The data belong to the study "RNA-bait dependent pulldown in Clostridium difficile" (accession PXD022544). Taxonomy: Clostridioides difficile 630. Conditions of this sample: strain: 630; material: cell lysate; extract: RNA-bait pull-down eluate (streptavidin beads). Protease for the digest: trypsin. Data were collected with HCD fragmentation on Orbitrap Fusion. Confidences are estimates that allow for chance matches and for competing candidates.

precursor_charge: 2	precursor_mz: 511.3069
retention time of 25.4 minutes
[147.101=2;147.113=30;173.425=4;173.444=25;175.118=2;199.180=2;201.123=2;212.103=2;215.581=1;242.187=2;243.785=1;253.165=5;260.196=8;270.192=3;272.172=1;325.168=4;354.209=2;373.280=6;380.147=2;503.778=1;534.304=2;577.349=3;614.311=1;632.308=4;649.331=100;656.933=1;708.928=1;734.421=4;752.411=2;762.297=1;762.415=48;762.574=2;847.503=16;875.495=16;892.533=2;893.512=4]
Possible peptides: {"IRTYDLLK": "secure"}
Mods: none
Share of listed intensity explained: 81%
Backbone bonds with an ion: 5 of 7
Source protein: Pyruvate carboxylase (pycA, Q18CA4)
Measured neutral mass: 1020.599 Da
Ion assignments: {"147.113": "y1", "260.196": "y2", "373.280": "y3", "752.411": "y6", "270.192": "b2", "534.304": "b4", "649.331": "b5", "325.168": "b5^2", "762.415": "b6", "875.495": "b7", "242.187": "y2-H2O", "253.165": "b2-NH3", "354.209": "b3-NH3", "632.308": "b5-NH3", "734.421": "a6", "847.503": "a7", "380.147": "int. TYD"}